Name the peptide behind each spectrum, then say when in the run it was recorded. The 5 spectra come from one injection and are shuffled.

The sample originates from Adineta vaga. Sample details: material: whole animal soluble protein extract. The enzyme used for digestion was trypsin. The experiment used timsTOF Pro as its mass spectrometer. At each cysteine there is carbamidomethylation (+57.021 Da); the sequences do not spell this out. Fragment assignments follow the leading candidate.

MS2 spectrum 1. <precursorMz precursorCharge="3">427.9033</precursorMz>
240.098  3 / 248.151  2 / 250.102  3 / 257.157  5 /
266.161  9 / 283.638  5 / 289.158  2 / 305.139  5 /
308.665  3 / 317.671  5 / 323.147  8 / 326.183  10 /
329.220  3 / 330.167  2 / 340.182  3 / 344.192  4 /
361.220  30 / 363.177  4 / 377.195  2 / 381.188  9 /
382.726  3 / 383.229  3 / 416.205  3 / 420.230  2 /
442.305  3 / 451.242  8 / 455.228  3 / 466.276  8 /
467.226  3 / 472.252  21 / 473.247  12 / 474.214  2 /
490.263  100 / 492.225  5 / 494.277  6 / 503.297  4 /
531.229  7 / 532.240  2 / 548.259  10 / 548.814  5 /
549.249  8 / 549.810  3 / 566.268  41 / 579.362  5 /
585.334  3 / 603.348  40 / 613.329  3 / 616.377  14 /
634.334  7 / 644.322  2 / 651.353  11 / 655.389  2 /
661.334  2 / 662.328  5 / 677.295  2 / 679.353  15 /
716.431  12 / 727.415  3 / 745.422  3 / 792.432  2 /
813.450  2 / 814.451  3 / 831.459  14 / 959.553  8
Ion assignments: y(3) at 361.220, y(4) at 490.263, y(5) at 603.348, y(6) at 716.431, y(7) at 831.459, y(8) at 959.553, y(9)^2 at 548.814, b(3) at 323.147, b(4) at 451.242, b(5) at 566.268, b(5)^2 at 283.638, b(6) at 679.353, b(6)^2 at 340.182, b(7) at 792.432, y(3)-NH3 at 344.192, y(4)-H2O at 472.252, y(5)-H2O at 585.334, y(7)-H2O at 813.450, b(3)-H2O at 305.139, b(5)-H2O at 548.259, b(6)-NH3 at 662.328, int. HK at 266.161, int. LES at 330.167, int. HKD at 381.188, int. HKDI at 494.277
Candidate sequences:
#1 GQHKDILESVR: almost certain
tR = 14.1 min

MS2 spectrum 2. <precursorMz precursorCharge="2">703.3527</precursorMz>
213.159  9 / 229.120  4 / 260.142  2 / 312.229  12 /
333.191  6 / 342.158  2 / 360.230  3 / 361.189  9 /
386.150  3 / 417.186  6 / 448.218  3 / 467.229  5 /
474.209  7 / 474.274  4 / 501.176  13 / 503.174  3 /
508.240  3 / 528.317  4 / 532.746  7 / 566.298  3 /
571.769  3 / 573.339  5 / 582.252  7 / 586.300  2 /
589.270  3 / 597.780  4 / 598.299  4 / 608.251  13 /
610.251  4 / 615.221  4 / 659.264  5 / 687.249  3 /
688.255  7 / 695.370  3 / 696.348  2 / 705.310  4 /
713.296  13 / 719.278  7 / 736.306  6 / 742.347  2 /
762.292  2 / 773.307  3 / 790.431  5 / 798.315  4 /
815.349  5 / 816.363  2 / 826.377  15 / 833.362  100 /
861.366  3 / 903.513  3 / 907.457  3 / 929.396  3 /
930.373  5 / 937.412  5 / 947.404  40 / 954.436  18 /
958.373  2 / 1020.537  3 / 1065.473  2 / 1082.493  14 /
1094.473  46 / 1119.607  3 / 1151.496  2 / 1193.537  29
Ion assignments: y(2) at 333.191, y(3) at 448.218, y(4) at 608.251, y(5) at 736.306, y(6) at 833.362, y(6)^2 at 417.186, y(7) at 947.404, y(7)^2 at 474.209, y(8) at 1094.473, y(9) at 1193.537, b(2) at 213.159, b(3) at 312.229, b(5) at 573.339, y(5)-NH3 at 719.278, y(6)-H2O at 815.349, y(7)-H2O at 929.396, y(7)-NH3 at 930.373, int. VFN at 361.189, int. PQC at 386.150, int. PQCD at 501.176
Candidate sequences:
#1 IVVFNPQCDWK: almost certain
tR = 57.2 min

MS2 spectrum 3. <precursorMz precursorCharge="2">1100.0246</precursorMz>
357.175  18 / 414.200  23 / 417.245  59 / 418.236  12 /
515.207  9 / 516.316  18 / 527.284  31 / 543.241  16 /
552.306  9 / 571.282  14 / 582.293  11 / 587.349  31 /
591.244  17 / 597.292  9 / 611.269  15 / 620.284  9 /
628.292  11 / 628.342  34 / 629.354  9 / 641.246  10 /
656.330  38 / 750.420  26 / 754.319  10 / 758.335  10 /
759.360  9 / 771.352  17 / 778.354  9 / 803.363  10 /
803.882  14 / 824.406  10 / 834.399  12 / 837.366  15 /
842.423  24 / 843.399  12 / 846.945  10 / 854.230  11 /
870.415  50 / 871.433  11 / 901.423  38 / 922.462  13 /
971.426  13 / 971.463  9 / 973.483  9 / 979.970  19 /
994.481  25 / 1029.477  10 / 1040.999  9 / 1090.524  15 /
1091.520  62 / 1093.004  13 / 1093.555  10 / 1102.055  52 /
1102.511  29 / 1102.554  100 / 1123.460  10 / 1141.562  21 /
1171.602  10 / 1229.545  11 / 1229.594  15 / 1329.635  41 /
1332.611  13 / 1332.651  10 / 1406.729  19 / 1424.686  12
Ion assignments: y(3) at 417.245, y(4) at 516.316, y(5) at 587.349, y(6) at 750.420, y(8) at 994.481, y(9) at 1141.562, y(9)^2 at 571.282, y(11) at 1329.635, b(4) at 414.200, b(5) at 527.284, b(6) at 656.330, b(7) at 771.352, b(8) at 870.415, b(9) at 971.463, b(7)-NH3 at 754.319, a(8) at 842.423, prec-NH3^2 at 1091.520, int. NLE at 357.175
Candidate sequences:
#1 LEGNLEDVTSFDEYAVEIR: almost certain
tR = 81.9 min

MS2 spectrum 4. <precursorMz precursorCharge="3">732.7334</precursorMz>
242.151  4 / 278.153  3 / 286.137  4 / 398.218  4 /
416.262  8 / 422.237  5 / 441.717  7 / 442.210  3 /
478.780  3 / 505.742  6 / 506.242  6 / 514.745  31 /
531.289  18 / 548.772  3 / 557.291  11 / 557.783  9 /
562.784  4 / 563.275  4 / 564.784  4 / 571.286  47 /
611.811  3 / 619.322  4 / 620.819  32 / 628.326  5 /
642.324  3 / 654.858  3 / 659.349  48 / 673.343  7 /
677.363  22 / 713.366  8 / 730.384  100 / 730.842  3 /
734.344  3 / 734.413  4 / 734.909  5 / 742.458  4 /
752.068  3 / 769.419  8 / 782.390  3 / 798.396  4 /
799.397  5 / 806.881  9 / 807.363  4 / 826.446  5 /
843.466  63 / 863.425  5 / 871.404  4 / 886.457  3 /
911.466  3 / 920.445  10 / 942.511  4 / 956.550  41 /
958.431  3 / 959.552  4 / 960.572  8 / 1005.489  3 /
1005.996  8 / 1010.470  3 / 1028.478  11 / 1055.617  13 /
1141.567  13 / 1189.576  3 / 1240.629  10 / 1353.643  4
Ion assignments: y(3) at 416.262, y(4) at 531.289, y(5) at 659.349, y(6) at 730.384, y(7) at 843.466, y(7)^2 at 422.237, y(8) at 956.550, y(8)^2 at 478.780, y(9) at 1055.617, b(6) at 798.396, b(8) at 1028.478, b(8)^2 at 514.745, b(9) at 1141.567, b(9)^2 at 571.286, b(10) at 1240.629, b(10)^2 at 620.819, b(11)^2 at 677.363, b(13)^2 at 769.419, y(5)-NH3 at 642.324, y(6)-NH3 at 713.366, y(7)-NH3 at 826.446, b(8)-H2O at 1010.470, b(8)-H2O^2 at 505.742, b(10)-H2O^2 at 611.811, int. IQ at 242.151, b(8)-H2O^2+i at 506.242
Candidate sequences:
#1 KHQQFETELVLLAQDIQR: almost certain
tR = 71.7 min

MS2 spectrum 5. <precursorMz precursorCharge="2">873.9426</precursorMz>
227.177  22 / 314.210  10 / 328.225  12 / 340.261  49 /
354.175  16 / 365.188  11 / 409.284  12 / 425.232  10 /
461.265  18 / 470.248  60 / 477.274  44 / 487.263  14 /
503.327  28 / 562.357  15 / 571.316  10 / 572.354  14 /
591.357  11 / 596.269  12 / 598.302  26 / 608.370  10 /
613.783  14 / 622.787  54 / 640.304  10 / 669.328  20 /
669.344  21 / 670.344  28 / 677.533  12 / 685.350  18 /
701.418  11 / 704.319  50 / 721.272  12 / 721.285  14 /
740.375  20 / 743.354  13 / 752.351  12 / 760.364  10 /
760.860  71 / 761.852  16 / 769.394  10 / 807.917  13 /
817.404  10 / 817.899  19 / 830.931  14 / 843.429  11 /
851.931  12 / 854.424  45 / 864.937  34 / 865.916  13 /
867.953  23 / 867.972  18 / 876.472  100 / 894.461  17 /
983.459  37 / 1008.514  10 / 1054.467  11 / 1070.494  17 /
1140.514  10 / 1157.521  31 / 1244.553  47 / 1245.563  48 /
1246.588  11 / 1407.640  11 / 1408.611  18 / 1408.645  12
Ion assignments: y(4) at 470.248, y(6) at 598.302, y(7) at 669.344, y(8) at 740.375, y(9) at 854.424, y(10) at 983.459, y(11) at 1070.494, y(12) at 1157.521, y(13) at 1244.553, y(13)^2 at 622.787, y(14) at 1407.640, y(14)^2 at 704.319, y(15)^2 at 760.860, y(16)^2 at 817.404, b(2) at 227.177, b(3) at 340.261, b(4) at 503.327, y(12)-NH3 at 1140.514, y(13)-H2O^2 at 613.783, y(15)-NH3^2 at 752.351, b(5)-H2O at 572.354, prec-H2O^2 at 864.937, int. ILYS at 477.274, y(16)^2+i at 817.899, y(13)+i at 1245.563, y(14)+i at 1408.645
Candidate sequences:
#1 LILYSSSENAAGAHSAR: almost certain
tR = 27.9 min